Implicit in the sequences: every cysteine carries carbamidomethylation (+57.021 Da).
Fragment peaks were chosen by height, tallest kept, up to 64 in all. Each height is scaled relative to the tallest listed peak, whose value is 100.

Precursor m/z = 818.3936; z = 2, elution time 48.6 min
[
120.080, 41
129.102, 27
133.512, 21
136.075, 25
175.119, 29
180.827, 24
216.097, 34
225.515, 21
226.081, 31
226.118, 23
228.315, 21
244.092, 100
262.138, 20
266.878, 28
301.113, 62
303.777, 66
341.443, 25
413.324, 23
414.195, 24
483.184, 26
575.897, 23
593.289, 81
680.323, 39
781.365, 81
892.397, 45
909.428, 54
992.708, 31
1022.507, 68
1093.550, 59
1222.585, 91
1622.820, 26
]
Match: NEGLEAIQTSPFSDK, probability 99%
Calculated mass: 1634.7788 Da | Precursor mass error: -3.7 ppm | Share of listed intensity explained: 68% | Protein match: Serine/threonine-protein phosphatase CPPED1-like (LOC116295662, A0A6P8HVP6) | Location: 262-276
Peak labels:
- b2, 244.092
- y11, 1222.585
- y7, 781.365
- y5, 593.289
- y9, 1022.507
- b3, 301.113
- y10, 1093.550
- y8, 909.428
- y8-NH3, 892.397
- immonium F, 120.080
- y6, 680.323
- a2, 216.097
- b2-H2O, 226.081
- y1-H2O, 129.102
- b4, 414.195
- y2, 262.138

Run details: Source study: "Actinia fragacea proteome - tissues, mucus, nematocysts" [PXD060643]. The sample was sourced from Actinia fragacea. Enzyme used for proteolysis: trypsin. Note that the data were acquired on Q Exactive HF with HCD fragmentation.